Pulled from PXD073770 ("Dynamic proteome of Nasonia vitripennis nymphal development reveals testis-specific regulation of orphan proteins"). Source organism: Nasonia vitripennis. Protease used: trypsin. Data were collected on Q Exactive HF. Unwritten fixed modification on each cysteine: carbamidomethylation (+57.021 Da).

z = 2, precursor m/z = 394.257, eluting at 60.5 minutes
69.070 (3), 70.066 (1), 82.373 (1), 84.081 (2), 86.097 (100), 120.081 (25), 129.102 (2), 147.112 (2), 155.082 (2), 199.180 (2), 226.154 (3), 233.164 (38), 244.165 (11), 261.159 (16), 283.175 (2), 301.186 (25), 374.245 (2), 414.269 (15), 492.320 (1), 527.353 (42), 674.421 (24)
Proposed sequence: IFLIGPK
Conf.: 0.99
Modified residues: none
Molecular formula: C40H66N8O8
Monoisotopic mass: 786.5004 Da
Explained intensity: 98%
Bonds covered: 6 of 6
Protein: Pyruvate carboxylase (100115516, A0A7M7TEM9)
Order not shown by the fragments: none
Assigned peaks: 70.07 is imm(P), 84.08 is imm(K-NH3), 86.10 is imm(L/I), 120.08 is imm(F), 129.10 is y1-H2O+, 147.11 is y1+, 155.08 is int(GP), 226.15 is y2-H2O+, 233.16 is a2+, 244.17 is y2+, 261.16 is b2+, 283.18 is y3-H2O+, 301.19 is y3+, 374.25 is b3+, 414.27 is y4+, 527.35 is y5+, 674.42 is y6+